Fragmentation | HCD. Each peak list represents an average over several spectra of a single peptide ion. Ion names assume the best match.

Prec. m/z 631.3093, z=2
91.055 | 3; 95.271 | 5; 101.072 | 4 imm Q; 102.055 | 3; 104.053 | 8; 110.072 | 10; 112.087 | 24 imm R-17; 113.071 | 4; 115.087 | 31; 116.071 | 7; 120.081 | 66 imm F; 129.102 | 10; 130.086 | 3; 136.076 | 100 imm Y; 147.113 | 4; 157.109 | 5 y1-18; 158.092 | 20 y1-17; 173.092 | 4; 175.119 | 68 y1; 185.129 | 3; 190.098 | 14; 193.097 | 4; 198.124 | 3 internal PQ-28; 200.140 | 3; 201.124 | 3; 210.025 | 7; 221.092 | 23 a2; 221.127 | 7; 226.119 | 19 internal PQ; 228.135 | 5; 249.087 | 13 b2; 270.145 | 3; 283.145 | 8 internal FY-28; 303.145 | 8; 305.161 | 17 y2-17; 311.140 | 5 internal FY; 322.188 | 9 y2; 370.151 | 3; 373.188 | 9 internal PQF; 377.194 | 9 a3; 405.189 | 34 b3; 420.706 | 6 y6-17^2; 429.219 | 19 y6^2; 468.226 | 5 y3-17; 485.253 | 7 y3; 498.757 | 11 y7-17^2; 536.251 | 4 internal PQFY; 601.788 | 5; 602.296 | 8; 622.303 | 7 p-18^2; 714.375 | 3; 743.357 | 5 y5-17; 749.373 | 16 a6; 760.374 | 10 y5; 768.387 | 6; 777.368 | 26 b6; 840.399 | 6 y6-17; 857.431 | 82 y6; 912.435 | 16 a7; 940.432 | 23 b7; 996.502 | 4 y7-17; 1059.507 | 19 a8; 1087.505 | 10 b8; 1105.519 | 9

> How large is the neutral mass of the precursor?
In daltons, 1260.604, from (m/z − 1.00728) × 2.

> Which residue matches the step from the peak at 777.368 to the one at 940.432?
The peaks are 163.064 apart, matching tyrosine (Y) with residue mass 163.063.

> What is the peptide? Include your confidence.
(+27.99)-GYRPQFYFR
Probability: 0.99
Competing matches: nothing close

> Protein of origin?
Elongation factor Tu 2 (tufB, P0CE48), residues 326 to 334 (not unique: other genes encoding it, 1).

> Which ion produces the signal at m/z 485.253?
The peak at m/z 485.253 is assigned to y3, which represents the last 3 residues (YFR), charge 1+.

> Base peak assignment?
At m/z 136.076 the ion is imm Y, which denotes the immonium ion of tyrosine.

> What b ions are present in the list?
b2, b3, b6, b7 and b8.